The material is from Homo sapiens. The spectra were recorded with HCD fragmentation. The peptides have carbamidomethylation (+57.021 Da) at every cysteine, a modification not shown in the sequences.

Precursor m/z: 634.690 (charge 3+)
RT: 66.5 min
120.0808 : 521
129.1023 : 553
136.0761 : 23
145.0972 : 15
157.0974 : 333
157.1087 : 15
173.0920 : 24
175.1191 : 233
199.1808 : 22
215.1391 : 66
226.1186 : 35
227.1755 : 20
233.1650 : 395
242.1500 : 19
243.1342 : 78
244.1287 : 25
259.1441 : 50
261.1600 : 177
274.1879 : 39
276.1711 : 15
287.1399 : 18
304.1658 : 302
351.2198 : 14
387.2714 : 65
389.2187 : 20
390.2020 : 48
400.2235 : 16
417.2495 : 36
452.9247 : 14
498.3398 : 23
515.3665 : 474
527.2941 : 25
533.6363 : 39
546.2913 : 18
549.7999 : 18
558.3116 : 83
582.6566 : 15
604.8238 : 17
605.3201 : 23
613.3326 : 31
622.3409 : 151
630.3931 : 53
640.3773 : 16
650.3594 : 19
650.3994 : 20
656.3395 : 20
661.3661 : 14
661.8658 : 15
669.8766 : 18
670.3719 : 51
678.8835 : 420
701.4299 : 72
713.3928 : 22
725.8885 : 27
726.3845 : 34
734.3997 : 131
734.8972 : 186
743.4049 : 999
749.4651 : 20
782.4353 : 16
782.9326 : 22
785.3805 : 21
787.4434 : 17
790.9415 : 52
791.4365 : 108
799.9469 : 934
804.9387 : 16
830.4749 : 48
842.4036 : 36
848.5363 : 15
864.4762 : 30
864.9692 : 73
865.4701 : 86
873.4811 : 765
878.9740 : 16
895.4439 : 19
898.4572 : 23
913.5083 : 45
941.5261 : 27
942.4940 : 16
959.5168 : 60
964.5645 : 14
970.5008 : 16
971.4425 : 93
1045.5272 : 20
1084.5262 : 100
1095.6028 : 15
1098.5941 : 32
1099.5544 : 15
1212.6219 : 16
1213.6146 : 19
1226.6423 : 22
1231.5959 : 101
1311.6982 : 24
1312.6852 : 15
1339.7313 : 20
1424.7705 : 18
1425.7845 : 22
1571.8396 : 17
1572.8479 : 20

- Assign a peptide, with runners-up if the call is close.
  [Carbamyl]-LFIELQREEADKLVR (confidence 0.99)

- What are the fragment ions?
  175.1191 = y1, 274.1879 = y2, 387.2714 = y3, 515.3665 = y4, 630.3931 = y5, 701.4299 = y6, 351.2198 = y6^2+, 830.4749 = y7, 959.5168 = y8, 558.3116 = y9^2+, 622.3409 = y10^2+, 678.8835 = y11^2+, 743.4049 = y12^2+, 799.9469 = y13^2+, 533.6363 = y13^3+, 873.4811 = y14^2+, 582.6566 = y14^3+, 157.0974 = b1, 304.1658 = b2, 417.2495 = b3, 546.2913 = b4, 864.4762 = b14^2+, 157.1087 = y1-18, 498.3398 = y4-17, 942.4940 = y8-17, 1098.5941 = y9-17, 549.7999 = y9-17^2+, 1226.6423 = y10-17, 613.3326 = y10-18^2+, 1339.7313 = y11-17, 669.8766 = y11-18^2+, 670.3719 = y11-17^2+, 734.3997 = y12-18^2+, 734.8972 = y12-17^2+, 790.9415 = y13-18^2+, 791.4365 = y13-17^2+, 864.9692 = y14-17^2+, 129.1023 = a1, 276.1711 = a2, 215.1391 = internal-IE-28, 233.1650 = internal-FI-28, 242.1500 = internal-LQ, 243.1342 = internal-IE, 244.1287 = internal-DK, 261.1600 = internal-FI, 390.2020 = internal-FIE, 527.2941 = internal-ELQR, 120.0808 = Imm-F, 865.4701 = y14-17^2+ M+1